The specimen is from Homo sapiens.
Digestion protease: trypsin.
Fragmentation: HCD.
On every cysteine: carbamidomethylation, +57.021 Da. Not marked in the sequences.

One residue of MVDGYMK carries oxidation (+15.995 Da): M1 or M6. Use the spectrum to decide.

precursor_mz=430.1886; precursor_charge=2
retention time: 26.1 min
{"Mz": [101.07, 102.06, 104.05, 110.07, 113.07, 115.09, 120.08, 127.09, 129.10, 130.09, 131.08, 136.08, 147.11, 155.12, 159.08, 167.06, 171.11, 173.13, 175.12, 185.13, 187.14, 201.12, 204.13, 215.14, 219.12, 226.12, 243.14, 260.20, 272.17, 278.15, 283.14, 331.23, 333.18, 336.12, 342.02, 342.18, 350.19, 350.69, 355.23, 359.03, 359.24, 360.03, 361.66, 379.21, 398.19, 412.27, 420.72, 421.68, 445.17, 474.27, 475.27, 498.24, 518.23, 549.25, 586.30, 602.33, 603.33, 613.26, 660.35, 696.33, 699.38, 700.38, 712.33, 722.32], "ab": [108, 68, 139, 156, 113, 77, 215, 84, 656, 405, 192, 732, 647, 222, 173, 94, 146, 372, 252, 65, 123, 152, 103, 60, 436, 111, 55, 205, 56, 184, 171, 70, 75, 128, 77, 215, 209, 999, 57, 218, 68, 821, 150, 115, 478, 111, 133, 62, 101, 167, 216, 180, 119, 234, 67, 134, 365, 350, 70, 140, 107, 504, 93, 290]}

Checked against y2 at 278.15, y4 at 498.24 and y5 at 613.26: M1 fits, no fit for M6. The site is M1, that is, M[Oxidation]VDGYMK.

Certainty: near certain
Peak assignments:
  104.05 immonium M
  129.10 y1-H2O
  130.09 y1-NH3
  136.08 immonium Y
  147.11 y1
  219.12 a2
  278.15 y2
  336.12 int. DGY
  398.19 p-CH4SO^2
  421.68 p-NH3^2
  498.24 y4
  518.23 b5-CH4SO
  613.26 y5
  712.33 y6